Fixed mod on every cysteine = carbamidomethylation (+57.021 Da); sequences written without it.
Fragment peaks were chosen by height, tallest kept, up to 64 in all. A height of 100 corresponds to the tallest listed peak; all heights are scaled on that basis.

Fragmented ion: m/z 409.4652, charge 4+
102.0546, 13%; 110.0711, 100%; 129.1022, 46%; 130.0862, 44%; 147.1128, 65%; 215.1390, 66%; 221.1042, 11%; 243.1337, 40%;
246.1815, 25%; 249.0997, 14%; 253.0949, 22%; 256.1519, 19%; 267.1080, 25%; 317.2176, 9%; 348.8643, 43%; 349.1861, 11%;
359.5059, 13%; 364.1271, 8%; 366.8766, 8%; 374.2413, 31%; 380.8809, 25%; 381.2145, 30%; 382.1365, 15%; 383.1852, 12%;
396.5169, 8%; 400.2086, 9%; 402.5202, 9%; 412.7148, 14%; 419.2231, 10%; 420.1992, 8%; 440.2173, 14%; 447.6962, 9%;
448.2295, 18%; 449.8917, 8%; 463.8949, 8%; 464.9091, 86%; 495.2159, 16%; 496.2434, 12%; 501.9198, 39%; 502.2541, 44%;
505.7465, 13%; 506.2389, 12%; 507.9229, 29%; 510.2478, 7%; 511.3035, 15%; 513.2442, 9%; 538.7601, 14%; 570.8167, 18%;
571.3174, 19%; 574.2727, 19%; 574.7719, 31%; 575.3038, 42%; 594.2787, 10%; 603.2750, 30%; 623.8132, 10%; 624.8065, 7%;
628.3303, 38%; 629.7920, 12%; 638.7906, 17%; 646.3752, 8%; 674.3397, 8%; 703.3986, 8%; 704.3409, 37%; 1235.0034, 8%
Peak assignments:
E immonium: 102.0546
H immonium: 110.0711
y1-H2O: 129.1022
y1-NH3: 130.0862
y1: 147.1128
a2: 215.1390
b2: 243.1337
y2: 246.1815
int. EH-H2O: 249.0997
int. HD: 253.0949
y5^2: 256.1519
int. EH: 267.1080
y3: 317.2176
int. EHD-H2O: 364.1271
y4: 374.2413
y10^3: 380.8809
y10^3+i: 381.2145
int. EHD: 382.1365
y11^3: 419.2231
b11^3: 440.2173
b12^3: 463.8949
y12^3: 464.9091
b4: 495.2159
y13^3: 507.9229
y5: 511.3035
b8^2: 513.2442
y10^2: 570.8167
y10^2+i: 571.3174
y11^2: 628.3303
Proposed peptide: IEHDWRSTVHGAVK (confidence 0.99)
Mods: none
Chemical formula: C72H111N23O21
Calculated mass: 1633.8325 Da
Intensity explained: 60%
Protein: Wolframin (WFS1, O76024)
Position in protein: 863-876
Neutral mass: 1633.832 Da

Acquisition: The sample is from Homo sapiens. The sample was digested using trypsin. Which fragmentation method? HCD.